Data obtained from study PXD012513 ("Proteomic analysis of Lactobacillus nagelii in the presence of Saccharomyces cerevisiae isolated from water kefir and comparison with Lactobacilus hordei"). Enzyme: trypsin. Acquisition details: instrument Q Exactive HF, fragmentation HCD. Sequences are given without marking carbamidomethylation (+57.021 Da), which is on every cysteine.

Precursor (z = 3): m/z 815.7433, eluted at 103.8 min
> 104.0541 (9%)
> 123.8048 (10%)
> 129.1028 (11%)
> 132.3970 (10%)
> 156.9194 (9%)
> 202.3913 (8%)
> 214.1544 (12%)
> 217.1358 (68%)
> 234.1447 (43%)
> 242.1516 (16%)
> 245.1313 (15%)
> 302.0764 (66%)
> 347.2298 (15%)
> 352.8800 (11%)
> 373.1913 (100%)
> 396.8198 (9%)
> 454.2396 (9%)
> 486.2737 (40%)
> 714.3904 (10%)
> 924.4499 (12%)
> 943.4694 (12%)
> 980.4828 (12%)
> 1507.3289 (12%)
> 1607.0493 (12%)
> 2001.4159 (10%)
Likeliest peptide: MIQIIASDMDGTLLNDHMVISK (90%)
PTMs: none
Chemical formula: C104H177N27O34S3
Mass error: -1.3 ppm
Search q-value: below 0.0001
Taxon: Liquorilactobacillus hordei
Ion assignments: 234.14 (y2), 347.23 (y3), 714.39 (y6), 943.47 (y8), 980.48 (y18 2+), 245.13 (b2), 373.19 (b3), 486.27 (b4), 129.10 (y1-H2O), 217.14 (a2), 214.15 (int(IQ-CO)), 242.15 (int(IQ)), 104.05 (imm(M))